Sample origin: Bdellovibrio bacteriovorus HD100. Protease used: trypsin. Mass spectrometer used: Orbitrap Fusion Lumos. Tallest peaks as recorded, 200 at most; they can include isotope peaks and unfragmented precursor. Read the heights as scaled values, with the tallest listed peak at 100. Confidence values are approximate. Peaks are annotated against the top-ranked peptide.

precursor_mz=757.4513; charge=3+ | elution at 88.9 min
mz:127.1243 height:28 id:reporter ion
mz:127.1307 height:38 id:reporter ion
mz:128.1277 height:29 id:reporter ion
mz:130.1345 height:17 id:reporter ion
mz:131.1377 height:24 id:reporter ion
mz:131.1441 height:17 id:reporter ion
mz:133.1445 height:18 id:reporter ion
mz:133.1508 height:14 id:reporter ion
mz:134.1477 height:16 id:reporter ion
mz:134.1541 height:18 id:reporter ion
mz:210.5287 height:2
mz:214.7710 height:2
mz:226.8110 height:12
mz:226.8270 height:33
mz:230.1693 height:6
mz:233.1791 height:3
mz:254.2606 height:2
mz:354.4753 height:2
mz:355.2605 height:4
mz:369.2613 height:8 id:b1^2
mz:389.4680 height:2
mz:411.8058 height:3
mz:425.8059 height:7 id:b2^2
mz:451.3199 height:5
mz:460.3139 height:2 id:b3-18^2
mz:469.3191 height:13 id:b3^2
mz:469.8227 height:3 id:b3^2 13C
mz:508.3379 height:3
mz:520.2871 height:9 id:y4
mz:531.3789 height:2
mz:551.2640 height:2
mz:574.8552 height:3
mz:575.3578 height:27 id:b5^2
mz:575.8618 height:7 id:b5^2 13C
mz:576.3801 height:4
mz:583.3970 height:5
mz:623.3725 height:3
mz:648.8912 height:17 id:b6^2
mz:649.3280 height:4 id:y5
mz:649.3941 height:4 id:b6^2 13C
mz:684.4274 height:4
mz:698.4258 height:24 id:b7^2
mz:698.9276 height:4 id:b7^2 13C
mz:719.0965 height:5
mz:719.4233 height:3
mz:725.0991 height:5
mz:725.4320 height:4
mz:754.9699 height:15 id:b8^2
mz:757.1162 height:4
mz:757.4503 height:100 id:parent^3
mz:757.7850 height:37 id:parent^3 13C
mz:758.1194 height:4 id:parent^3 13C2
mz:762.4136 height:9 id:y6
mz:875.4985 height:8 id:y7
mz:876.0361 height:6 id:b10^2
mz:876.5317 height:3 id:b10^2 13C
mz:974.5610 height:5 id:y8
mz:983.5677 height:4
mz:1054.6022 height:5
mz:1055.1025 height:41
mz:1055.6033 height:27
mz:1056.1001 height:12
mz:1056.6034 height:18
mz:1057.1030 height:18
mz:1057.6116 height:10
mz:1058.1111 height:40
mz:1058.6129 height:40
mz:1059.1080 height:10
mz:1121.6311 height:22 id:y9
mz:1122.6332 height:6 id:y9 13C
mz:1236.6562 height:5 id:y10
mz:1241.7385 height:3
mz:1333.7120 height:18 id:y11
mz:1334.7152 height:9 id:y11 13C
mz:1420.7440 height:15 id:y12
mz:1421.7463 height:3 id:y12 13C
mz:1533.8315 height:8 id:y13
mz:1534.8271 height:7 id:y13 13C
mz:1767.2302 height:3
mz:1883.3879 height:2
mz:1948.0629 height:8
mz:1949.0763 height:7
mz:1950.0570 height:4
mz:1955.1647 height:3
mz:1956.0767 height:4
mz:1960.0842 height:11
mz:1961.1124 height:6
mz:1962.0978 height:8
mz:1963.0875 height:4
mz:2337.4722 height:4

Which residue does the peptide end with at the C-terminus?
Proline (P).

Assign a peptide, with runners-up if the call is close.
[+304.2071]-K[+304.2071]ISPDFVLLEFTRP
Confidence: confident, 99%

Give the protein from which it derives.
Glycosyltransferase RgtA/B/C/D-like domain-containing protein (Bd3831, Q6MGU0), residues 393 to 406.

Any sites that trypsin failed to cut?
1: after K1.

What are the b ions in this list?
b1, b2, b3, b5, b6, b7, b8 and b10.

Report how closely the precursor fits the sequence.
Error in ppm: -0.5 (calculated m/z 757.4517).